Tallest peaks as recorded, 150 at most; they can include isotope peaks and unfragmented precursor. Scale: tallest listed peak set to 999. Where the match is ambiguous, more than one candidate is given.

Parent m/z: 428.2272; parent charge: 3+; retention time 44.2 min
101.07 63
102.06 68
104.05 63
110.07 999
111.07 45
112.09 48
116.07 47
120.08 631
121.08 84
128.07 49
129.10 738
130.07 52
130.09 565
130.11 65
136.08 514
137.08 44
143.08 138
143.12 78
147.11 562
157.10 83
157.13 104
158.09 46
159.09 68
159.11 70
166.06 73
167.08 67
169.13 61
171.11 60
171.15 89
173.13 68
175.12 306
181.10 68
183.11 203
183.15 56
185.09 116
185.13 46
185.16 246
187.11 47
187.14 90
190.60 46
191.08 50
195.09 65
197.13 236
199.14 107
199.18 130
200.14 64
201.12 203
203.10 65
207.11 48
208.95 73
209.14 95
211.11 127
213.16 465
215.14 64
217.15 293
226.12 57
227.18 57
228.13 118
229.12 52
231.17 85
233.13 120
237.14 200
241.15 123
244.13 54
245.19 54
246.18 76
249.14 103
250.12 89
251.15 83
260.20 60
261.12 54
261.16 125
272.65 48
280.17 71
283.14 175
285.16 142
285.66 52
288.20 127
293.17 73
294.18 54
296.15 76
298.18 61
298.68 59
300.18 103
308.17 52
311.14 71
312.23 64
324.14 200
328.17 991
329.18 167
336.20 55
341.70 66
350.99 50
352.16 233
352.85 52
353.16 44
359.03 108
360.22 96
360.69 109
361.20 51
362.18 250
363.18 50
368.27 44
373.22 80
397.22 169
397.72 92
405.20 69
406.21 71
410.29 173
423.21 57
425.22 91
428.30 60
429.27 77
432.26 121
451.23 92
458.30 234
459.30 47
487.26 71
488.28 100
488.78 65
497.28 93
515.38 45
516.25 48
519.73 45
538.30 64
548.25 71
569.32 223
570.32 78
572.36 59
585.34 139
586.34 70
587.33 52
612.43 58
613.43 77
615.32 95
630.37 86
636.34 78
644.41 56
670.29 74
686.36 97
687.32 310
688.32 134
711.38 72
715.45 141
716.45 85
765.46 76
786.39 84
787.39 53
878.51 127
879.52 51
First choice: RGNPFDVHVNK
How sure: very high, 99%
Runners-up: nothing close
Modified residues: none
Chemical formula: C56H87N19O16
Calculated monoisotopic mass: 1281.6578 Da
Mass error: +1.5 ppm
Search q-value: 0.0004
Protein: Nucleolar protein 14 homolog (l(3)07882, Q9VEJ2)
Neutral mass: 1281.660 Da
Explained peaks:
110.07: immonium H
111.07: immonium H isotope
112.09: immonium R-NH3
120.08: immonium F
121.08: immonium F isotope
129.10: y1-H2O
130.09: y1-NH3
130.11: y1-H2O isotope
147.11: y1
244.13: y2-NH3
249.14: y4++
261.16: y2
300.18: a3
311.14: b3-NH3
328.17: b3
329.18: b3 isotope
336.20: VHV internal
352.16: DVH internal
353.16: DVH internal isotope
360.22: y3
451.23: DVHV internal
497.28: y4
670.29: b6-NH3
687.32: b6
688.32: b6 isotope
711.38: y6
786.39: b7
787.39: b7 isotope

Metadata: The specimen is from Drosophila melanogaster. Enzyme used for proteolysis: trypsin. Fragmentation: HCD; instrument: Q Exactive.